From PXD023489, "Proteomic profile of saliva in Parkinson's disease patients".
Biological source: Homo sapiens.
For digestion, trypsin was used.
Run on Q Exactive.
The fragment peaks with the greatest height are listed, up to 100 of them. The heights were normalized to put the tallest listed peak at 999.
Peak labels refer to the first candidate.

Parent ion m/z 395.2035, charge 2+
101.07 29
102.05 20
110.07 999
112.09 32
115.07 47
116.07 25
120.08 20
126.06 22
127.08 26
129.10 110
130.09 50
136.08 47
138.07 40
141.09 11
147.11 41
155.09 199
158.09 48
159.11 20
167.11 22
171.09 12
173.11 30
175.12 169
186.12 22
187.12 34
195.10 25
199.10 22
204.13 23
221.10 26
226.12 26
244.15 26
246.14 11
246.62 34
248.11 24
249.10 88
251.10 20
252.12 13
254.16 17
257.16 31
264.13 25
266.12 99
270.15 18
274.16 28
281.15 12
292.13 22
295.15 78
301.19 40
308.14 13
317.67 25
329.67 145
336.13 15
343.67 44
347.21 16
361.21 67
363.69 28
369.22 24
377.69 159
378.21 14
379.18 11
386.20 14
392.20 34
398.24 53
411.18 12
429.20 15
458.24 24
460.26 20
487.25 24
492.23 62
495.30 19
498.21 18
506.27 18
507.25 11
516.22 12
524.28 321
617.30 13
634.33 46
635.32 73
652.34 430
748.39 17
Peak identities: {"imm(H)": 110.07, "imm(R-NH3)": 112.09, "imm(Y)": 136.08, "y(1)-NH3": 158.09, "y(1)": 175.12, "b(3)-H2O": 248.11, "y(2)-NH3": 257.16, "b(3)": 266.12, "int. AGY": 292.13, "y(6)-H2O++": 317.67, "parent-H2O++": 386.20, "b(4)-H2O": 411.18, "b(5)-H2O": 498.21, "y(4)-H2O": 506.27, "b(5)": 516.22, "y(4)": 524.28, "y(6)-H2O": 634.33, "y(6)-NH3": 635.32, "y(6)": 652.34}
Assignment: HAGYSVR [85%]
Modified residues: none | Error: -0.6 ppm | Matched intensity: 53% | Cleavages seen: 4 of 6 | Protein's organism: Homo sapiens | Precursor neutral mass: 788.392 Da